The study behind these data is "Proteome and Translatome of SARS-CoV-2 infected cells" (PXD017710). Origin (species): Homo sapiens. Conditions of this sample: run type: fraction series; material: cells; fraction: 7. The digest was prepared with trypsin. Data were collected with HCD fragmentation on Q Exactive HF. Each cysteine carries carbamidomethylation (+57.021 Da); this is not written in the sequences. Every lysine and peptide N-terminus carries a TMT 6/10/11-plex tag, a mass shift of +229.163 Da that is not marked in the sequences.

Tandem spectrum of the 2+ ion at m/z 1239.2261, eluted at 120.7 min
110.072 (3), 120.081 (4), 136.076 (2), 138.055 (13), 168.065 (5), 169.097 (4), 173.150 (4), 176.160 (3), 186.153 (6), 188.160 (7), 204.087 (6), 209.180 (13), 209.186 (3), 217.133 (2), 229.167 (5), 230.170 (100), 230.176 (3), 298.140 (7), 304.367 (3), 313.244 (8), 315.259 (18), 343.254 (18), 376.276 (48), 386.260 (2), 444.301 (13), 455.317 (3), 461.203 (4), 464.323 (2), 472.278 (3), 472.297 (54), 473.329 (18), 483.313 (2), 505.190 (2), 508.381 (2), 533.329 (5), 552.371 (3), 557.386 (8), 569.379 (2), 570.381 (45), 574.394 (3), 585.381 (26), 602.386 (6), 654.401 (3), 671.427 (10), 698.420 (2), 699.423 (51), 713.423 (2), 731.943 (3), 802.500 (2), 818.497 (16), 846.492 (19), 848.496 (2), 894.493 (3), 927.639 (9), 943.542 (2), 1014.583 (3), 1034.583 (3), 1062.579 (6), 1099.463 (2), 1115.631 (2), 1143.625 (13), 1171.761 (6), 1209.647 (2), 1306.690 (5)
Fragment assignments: 230.170 intact tag; 472.297 b_2; 699.423 b_4; 376.276 y_1; 570.381 y_3; 585.381 b_3; 846.492 b_5; 315.259 a_1; 343.254 b_1; 473.329 y_2; 818.497 a_5; 1143.625 b_8; 444.301 a_2; 671.427 a_4; 927.639 y_4; 557.386 a_3; 298.140 int PAE; 1171.761 y_6; 602.386 int PFK; 1306.690 b_9; 120.081 imm(F); 461.203 int PAEY; 169.097 int PA; 1014.583 b_7; 455.317 y_2-H2O; 552.371 y_3-H2O; 943.542 b_6; 136.076 imm(Y); 1115.631 a_8
Proposed sequence: IEINFPAEYPFKPPK
Confidence in the match: 99%
Mods: only the fixed ones
Chemical formula: C112[13C]12H188N21[15N]3O28
Calculated monoisotopic mass: 2476.4339 Da
Error: +1.5 ppm
Intensity explained: 79%
Bonds covered: 13 of 14
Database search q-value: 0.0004
From protein: Ubiquitin-conjugating enzyme E2 L3 (UBE2L3, P68036)
Residues: 53-67
Taxon: Homo sapiens